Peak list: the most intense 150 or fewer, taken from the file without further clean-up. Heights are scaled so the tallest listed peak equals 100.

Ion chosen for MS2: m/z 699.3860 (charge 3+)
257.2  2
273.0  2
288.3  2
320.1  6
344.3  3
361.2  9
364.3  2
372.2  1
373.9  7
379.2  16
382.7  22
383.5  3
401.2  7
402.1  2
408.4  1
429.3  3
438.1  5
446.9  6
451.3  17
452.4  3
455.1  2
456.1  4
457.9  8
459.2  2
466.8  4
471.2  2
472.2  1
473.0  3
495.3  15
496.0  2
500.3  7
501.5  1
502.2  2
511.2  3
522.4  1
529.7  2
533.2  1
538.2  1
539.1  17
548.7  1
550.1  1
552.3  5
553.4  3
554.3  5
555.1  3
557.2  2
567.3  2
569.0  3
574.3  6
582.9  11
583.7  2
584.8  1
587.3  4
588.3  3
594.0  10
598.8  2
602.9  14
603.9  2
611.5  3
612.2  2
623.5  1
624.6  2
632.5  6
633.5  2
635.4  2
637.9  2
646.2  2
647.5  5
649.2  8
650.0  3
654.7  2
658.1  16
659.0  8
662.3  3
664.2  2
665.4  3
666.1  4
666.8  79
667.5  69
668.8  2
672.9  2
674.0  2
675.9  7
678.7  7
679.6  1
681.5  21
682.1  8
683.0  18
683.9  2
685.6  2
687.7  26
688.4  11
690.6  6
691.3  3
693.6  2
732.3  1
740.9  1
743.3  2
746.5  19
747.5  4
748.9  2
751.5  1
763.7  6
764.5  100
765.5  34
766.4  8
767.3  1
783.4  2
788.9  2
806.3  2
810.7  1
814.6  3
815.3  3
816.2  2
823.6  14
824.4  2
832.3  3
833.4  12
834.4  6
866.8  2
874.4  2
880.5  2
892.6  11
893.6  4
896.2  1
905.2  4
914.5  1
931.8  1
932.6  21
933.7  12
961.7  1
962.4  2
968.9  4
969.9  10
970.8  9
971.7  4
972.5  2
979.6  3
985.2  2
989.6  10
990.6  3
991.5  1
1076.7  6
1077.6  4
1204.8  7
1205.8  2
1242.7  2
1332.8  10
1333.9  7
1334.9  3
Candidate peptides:
  [TMTpro]-DINVSVGSQQPDTK[TMTpro] 99%
Modified residues: a TMTpro tag on the N-terminus and a TMTpro tag on K14 | Formula: C77[13C]14H152N20[15N]4O31 | Monoisotopic mass: 2095.1406 Da | Protein's organism: Homo sapiens | Neutral mass: 2095.136 Da | Order taken from the database: D1-N3
Assigned peaks:
382.7	y(4)++
451.3	y(1)
452.4	y(1) M+1
495.3	b(7)++
539.1	b(8)++
552.3	y(2)
554.3	y(7)++
582.9	y(8)++
594.0	b(9)-H2O++
602.9	b(9)++
632.5	y(9)++
647.5	b(3)
658.1	b(10)-H2O++
666.8	b(10)++
667.5	y(3)
675.9	y(10)++
746.5	b(4)
764.5	y(4)
765.5	y(4) M+1
823.6	b(13)++
833.4	b(5)
834.4	b(5) M+1
892.6	y(5)
893.6	y(5) M+1
932.6	b(6)
933.7	b(6) M+1
989.6	b(7)
990.6	b(7) M+1
1076.7	b(8)
1077.6	b(8) M+1
1204.8	b(9)
1205.8	b(9) M+1
1332.8	b(10)
1333.9	b(10) M+1

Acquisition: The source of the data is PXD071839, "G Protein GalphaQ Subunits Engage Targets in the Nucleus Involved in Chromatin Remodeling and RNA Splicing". The sample originates from Homo sapiens. enzyme=trypsin. Mass spectrometer Orbitrap Fusion, fragmentation CID. Fragment m/z values are accurate only to about 0.5.